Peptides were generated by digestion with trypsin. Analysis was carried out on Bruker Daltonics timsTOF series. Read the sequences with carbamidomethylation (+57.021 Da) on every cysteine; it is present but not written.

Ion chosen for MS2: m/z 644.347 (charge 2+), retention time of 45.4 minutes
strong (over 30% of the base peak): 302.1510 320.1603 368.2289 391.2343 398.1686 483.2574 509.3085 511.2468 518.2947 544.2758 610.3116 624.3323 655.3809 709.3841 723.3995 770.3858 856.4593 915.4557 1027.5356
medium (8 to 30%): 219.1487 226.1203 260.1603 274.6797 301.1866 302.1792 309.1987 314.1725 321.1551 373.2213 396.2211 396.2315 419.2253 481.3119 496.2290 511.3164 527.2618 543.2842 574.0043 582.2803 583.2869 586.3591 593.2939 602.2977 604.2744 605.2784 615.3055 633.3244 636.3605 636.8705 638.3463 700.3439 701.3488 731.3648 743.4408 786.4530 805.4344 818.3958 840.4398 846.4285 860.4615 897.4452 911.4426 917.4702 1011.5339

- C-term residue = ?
  Glutamine (Q)

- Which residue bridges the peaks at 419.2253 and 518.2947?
  Here the gap is 99.0694, a match for valine (V) with its residue mass of 99.0684.

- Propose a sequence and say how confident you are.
  ATFVVDPQGIIQ
Estimated confidence: 0.99

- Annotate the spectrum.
  m/z 260.1603: y2
m/z 302.1510: b3-H2O
m/z 314.1725: VVD internal
m/z 320.1603: b3
m/z 391.2343: a4
m/z 396.2211: PQGI internal
m/z 398.1686: DPQG internal
m/z 419.2253: b4
m/z 509.3085: PQGII internal
m/z 518.2947: b5
m/z 633.3244: b6
m/z 638.3463: y6-NH3
m/z 655.3809: y6
m/z 897.4452: b9-H2O
m/z 915.4557: b9